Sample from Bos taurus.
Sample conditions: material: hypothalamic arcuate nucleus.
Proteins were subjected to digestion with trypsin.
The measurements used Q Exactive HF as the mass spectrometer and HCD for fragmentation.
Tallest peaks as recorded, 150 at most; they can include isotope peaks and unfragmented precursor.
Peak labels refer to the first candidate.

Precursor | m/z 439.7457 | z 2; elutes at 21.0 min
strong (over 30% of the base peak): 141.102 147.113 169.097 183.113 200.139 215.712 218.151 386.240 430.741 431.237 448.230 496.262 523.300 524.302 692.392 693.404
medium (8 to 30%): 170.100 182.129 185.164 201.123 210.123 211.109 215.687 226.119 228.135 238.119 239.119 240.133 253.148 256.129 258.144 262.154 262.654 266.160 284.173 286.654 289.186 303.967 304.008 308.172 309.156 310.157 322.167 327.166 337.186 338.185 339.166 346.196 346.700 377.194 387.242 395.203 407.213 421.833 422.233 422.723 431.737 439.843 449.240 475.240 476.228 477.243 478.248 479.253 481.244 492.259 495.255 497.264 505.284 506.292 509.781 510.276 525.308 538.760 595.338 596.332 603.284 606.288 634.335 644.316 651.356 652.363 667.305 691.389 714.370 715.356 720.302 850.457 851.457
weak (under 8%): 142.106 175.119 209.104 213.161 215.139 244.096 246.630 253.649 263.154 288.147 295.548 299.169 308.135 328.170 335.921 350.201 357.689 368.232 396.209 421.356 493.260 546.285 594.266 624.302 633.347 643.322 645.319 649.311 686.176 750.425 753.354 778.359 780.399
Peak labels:
y1+	147.113
y2+	218.151
y3+	289.186
y4+	386.240
y5+	523.300
y5++	262.154
y6+	651.356
y7+	750.425
b2+	228.135
y2-NH3+	201.123
y4-H2O+	368.232
y6-NH3+	634.335
b2-H2O+	210.123
b2-NH3+	211.109
b3-H2O+	338.185
b3-NH3+	339.166
b4-H2O+	475.240
b4-NH3+	476.228
b5-H2O++	286.654
b6-NH3+	644.316
b6-H2O++	322.167
b7-H2O+	714.370
b7-NH3+	715.356
b7-H2O++	357.689
a2+	200.139
precursor-H2O++	430.741
precursor-NH3++	431.237
internal PAA	240.133
internal HPAA	377.194
y4+ iso1	387.242
precursor-NH3++ iso1	431.737
b6-NH3+ iso1	645.319
y6+ iso1	652.363
Hits:
* QVQHPAAK [confident, 99%]
Precursor error: -0.2 ppm | Explained intensity: 39% | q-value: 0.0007 | Neutral mass: 877.477 Da | Termini: one end was not made by the enzyme | Order not shown by the fragments: none